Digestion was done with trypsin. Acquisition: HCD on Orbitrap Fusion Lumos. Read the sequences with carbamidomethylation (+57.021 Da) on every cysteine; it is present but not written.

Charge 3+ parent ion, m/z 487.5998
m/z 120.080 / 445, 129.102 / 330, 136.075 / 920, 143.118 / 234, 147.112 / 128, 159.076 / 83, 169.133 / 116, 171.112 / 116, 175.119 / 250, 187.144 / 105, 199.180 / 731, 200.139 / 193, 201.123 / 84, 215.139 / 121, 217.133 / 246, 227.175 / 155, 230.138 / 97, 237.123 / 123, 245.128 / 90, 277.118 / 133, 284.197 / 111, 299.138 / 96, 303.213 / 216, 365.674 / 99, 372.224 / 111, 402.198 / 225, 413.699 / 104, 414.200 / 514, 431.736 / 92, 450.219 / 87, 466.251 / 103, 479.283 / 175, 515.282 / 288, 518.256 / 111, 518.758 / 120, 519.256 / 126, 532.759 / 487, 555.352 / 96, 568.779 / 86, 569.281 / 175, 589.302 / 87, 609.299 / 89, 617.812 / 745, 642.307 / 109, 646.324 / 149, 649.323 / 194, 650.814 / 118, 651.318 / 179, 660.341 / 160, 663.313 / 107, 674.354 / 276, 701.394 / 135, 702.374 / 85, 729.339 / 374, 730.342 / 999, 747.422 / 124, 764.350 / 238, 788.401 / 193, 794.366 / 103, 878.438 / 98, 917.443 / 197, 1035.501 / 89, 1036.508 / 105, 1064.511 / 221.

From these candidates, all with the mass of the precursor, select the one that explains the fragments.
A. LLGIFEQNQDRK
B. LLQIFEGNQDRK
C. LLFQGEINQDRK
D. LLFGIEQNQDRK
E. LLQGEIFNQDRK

Choose A, LLGIFEQNQDRK.

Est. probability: 99%
Matched peaks:
Imm-F: 120.080
y1-H2O: 129.102
y1: 147.112
a2: 199.180
b2: 227.175
b3: 284.197
y2: 303.213
y7-H2O^2: 450.219
y8^2: 532.759
y9^2: 589.302
y10-NH3^2: 609.299
y10^2: 617.812
b11-NH3^2: 649.323
y5: 660.341
y11^2: 674.354
y6: 788.401
y7: 917.443
y8: 1064.511